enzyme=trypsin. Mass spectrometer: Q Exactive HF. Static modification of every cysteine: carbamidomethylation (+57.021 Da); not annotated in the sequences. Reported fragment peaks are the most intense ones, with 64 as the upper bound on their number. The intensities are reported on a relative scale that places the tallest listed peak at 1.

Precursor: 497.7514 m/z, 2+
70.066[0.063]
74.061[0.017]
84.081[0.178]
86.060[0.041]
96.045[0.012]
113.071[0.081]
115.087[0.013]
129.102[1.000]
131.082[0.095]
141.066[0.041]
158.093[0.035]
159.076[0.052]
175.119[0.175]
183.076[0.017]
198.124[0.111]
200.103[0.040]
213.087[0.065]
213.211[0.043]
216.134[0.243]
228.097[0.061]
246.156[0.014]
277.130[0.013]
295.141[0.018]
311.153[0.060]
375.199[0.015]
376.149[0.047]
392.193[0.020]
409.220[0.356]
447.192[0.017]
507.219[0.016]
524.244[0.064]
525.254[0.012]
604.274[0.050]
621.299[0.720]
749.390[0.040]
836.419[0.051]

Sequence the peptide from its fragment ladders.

For precursor m/z 497.7514 and charge 2+: neutral mass 993.488 Da.

y ions in order from the C-terminus, measured from water plus a proton (19.018):
y1 175.119: +156.101 = R
y2 246.156: +71.037 = A
y3 409.220: +163.064 = Y
y4 524.244: +115.024 = D
y5 621.299: +97.055 = P
y6 749.390: +128.091 = K
y7 836.419: +87.029 = S
Subtract the last y ion from the whole peptide (MH+): 158.08 = possibly A + S, or G + T

The steps fix {158.08}SKPDYAR, where a mass stands for residues that they leave open.

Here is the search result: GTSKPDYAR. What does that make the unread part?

158.08: GT, 158.069 by calculation
Its calculated mass is 993.488 Da, and the precursor gives 993.488.

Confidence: 0.99
Fragment ions: imm P = 70.066; imm T = 74.061; imm K-NH3 = 84.081; a2 = 131.082; b2-H2O = 141.066; y1-NH3 = 158.093; b2 = 159.076; y1 = 175.119; internal-SK-H2O = 198.124; internal-PD = 213.087; internal-SK = 216.134; b3-H2O = 228.097; y2 = 246.156; y5++ = 311.153; y6++ = 375.199; internal-PDY = 376.149; y3-NH3 = 392.193; y3 = 409.220; y4-NH3 = 507.219; y4 = 524.244; y5-NH3 = 604.274; y5 = 621.299; y6 = 749.390; y7 = 836.419